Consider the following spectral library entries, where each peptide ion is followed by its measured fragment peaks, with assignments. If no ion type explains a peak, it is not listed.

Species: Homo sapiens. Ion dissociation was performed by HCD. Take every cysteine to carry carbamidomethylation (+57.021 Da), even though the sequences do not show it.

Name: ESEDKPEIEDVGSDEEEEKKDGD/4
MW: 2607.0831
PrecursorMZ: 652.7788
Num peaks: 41
102.055 679 a(1)
187.108 543 internal DV-CO
189.087 179 a(2)
199.071 316 b(2)-H2O
199.108 114 internal PE-CO
215.103 138 internal DV
217.082 138 b(2)
227.066 222 internal ED-H2O
227.103 272 internal PE
242.077 167 internal GSD-H2O
244.129 163 internal DK
245.077 419 internal ED
259.093 96 internal EE
260.088 85 internal GSD
340.187 162 internal PEI
434.188 350 y(4)
469.230 78 internal PEIE
470.226 81 internal EDKP
539.731 130 y(9)(2+)
562.283 325 y(5)
571.236 109 b(5)-H2O
584.256 182 internal PEIED
597.243 152 y(10)(2+)
640.760 171 y(11)(2+)
660.266 152 y(12)-H2O(2+)
669.271 999 y(12)(2+)
691.327 183 y(6)
718.806 264 y(13)(2+)
776.319 245 y(14)(2+)
797.332 691 b(7)-H2O
802.358 137 y(7)-H2O
820.369 224 y(7)
831.832 97 y(15)-H2O(2+)
910.415 295 b(8)-H2O
931.402 104 y(8)-H2O
949.411 134 y(8)
1078.454 135 y(9)
1154.485 327 b(10)-H2O
1193.482 111 y(10)
1280.513 85 y(11)
1337.535 179 y(12)
Confidence: high, 99%

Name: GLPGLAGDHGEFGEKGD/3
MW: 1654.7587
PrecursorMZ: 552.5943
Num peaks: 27
110.072 92 imm H
120.081 42 imm F
134.045 30 y(1)
143.118 398 a(2)
171.113 110 b(2)
191.067 50 y(2)
240.170 31 a(3)
268.166 138 b(3)
319.161 167 y(3)
339.203 49 internal PGLA
488.213 71 y(9)(2+)
495.892 999 y(15)(3+)
505.226 87 y(5)
511.251 104 internal PGLAGD
574.237 95 y(11)(2+)
609.755 277 y(12)(2+)
652.294 122 y(6)
657.288 31 y(13)-H2O(2+)
666.297 154 y(13)(2+)
685.808 77 y(14)-H2O(2+)
694.808 433 y(14)(2+)
734.331 48 y(15)-H2O(2+)
743.334 234 y(15)(2+)
838.356 149 y(8)
975.417 67 y(9)
1147.463 42 y(11)
1218.492 37 y(12)
Confidence: high, 99%